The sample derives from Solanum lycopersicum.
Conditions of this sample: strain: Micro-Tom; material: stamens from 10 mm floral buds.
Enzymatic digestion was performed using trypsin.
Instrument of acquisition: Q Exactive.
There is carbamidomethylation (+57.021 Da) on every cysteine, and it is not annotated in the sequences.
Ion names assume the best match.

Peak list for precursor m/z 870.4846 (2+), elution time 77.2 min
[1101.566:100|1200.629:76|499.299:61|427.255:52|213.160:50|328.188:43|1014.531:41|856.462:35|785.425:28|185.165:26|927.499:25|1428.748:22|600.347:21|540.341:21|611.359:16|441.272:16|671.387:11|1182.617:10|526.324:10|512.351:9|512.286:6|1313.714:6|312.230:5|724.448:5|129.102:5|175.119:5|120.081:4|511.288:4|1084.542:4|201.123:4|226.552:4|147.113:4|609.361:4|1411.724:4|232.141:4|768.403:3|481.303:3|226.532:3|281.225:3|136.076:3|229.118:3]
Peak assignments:
y1: 175.119
a2: 185.165
internal DI-28: 201.123
b2: 213.160
internal DI: 229.118
y2: 232.141
b3: 312.230
internal LVD: 328.188
b4: 427.255
internal LVDI: 441.272
y5: 499.299
b5: 540.341
y6: 600.347
y7: 671.387
y8-17: 768.403
y8: 785.425
y9: 856.462
y10: 927.499
y11: 1014.531
y12-17: 1084.542
y12: 1101.566
y13-18: 1182.617
y13: 1200.629
y14: 1313.714
y15-17: 1411.724
y15: 1428.748
Best match: VLVDIVSSAANATPGLGR
Est. probability: 0.99
Mods: none | Error: -1.8 ppm | Bond coverage: 14 of 17 | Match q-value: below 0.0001 | Species: Solanum lycopersicum | Neutral mass: 1738.955 Da | Residues whose order the peaks leave open: V1-L2, P14-L16